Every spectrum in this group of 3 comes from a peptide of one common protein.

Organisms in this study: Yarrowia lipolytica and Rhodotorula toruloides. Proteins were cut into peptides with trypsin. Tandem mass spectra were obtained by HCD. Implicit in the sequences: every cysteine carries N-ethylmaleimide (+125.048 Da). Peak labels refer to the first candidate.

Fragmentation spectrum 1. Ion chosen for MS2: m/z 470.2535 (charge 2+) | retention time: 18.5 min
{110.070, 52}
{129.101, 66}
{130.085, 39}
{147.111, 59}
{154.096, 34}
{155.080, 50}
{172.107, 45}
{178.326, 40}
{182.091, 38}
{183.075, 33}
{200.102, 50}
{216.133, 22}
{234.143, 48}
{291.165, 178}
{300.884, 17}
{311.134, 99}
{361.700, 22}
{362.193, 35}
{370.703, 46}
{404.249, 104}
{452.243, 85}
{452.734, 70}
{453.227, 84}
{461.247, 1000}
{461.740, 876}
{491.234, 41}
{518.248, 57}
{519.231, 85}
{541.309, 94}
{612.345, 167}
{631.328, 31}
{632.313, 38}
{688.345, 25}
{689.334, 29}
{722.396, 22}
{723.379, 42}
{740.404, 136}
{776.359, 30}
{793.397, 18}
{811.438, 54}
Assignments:
461.247: prec-H2O²⁺
461.740: prec-NH3²⁺
291.165: y3
612.345: y6
740.404: y7
404.249: y4
311.134: b3-NH3
541.309: y5
519.231: b5-NH3
129.101: y1-H2O
147.111: y1
518.248: b5-H2O
811.438: y8
110.070: imm H
200.102: b2
234.143: y2
370.703: y7²⁺
172.107: a2
723.379: y7-NH3
130.085: y1-NH3
632.313: b6-NH3
182.091: b2-H2O
362.193: y7-NH3²⁺
183.075: b2-NH3
631.328: b6-H2O
776.359: b8-NH3
689.334: b7-NH3
688.345: b7-H2O
722.396: y7-H2O
361.700: y7-H2O²⁺
216.133: y2-H2O
793.397: b8
Best candidate: QAQAHIGSK (confidence 99%)

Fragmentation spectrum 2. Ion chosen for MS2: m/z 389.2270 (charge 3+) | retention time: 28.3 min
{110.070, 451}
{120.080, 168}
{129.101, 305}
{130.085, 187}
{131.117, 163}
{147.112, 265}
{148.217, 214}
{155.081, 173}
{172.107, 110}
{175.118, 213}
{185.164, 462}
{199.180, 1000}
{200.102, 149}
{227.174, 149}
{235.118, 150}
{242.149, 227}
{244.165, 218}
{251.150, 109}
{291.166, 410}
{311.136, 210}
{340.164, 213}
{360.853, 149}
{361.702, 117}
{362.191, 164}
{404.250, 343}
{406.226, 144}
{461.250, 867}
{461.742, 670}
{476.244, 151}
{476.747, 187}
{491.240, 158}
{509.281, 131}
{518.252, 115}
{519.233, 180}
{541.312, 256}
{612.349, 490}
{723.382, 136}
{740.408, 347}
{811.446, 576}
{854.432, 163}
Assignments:
199.180: a2
461.250: y9-H2O²⁺
461.742: y9-NH3²⁺
811.446: y8
612.349: y6
110.070: imm H
291.166: y3
740.408: y7
404.250: y4
129.101: y1-H2O
147.112: y1
541.312: y5
242.149: int. LQ
130.085: y1-NH3
362.191: y7-NH3²⁺
200.102: int. QA
227.174: b2
406.226: y8²⁺
723.382: y7-NH3
361.702: y7-H2O²⁺
172.107: int. QA-CO
251.150: int. HI
Best candidate: LLQAQAHIGSK (confidence 99%)

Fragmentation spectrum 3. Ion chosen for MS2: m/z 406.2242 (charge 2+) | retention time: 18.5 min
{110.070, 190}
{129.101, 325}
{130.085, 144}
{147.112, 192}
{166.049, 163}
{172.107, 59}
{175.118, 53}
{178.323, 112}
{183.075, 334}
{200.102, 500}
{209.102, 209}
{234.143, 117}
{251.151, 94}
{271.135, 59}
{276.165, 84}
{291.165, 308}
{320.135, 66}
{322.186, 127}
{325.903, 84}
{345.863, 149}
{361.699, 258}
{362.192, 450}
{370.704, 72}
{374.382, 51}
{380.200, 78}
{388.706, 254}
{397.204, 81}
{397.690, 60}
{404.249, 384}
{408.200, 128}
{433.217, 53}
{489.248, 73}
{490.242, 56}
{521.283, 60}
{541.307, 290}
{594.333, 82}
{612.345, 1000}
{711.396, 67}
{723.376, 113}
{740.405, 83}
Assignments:
612.345: y6
200.102: b2
362.192: y7-NH3²⁺
404.249: y4
183.075: b2-NH3
129.101: y1-H2O
291.165: y3
541.307: y5
361.699: y7-H2O²⁺
209.102: int. AH
147.112: y1
110.070: imm H
130.085: y1-NH3
408.200: b4
322.186: int. AHI
234.143: y2
723.376: y7-NH3
251.151: int. HI
740.405: y7
594.333: y6-H2O
380.200: a4
370.704: y7²⁺
521.283: b5
271.135: b3
172.107: a2
Best candidate: AQAHIGSK (confidence 99%)

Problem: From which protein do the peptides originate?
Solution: Small ribosomal subunit protein uS2 (FGENESH: predicted gene_3.346, A0A061AVR2, Rhodotorula toruloides).

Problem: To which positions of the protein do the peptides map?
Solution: LLQAQAHIGSK (20-30), QAQAHIGSK (22-30), AQAHIGSK (23-30).

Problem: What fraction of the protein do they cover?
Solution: The peptides include 11 of the 293 residues of the protein (4%).